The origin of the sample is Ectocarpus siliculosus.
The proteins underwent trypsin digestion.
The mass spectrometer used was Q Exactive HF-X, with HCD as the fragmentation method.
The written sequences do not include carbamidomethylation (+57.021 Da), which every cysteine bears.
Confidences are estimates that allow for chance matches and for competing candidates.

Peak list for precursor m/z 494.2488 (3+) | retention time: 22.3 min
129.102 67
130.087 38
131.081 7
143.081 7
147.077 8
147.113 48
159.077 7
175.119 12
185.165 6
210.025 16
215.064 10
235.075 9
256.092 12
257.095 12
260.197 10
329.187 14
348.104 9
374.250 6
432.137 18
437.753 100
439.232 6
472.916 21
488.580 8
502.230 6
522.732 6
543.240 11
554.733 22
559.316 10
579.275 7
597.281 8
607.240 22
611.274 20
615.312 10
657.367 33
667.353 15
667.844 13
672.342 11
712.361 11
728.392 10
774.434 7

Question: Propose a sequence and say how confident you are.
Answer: M[+15.9949]SEKDSREEILK, probability 99%

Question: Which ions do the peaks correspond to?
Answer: y1-H2O+ 129.102; y1-NH3+ 130.087; y1+ 147.113; b2+ 235.075; y2+ 260.197; y7++ 437.753; parent-CH4SO+++ 472.916; int SREE 502.230; b5-CH4SO+ 543.240; b9++ 554.733; y9++ 559.316; b5+ 607.240; b10++ 611.274; y11++ 667.353

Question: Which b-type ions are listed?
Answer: b2, b5, b9 and b10.

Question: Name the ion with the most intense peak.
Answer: The peak at m/z 437.753 is assigned to y7++, which represents the last 7 residues (SREEILK), charge 2+.

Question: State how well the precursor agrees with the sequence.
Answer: The m/z should be 494.2486 in theory, so the error is +0.4 ppm.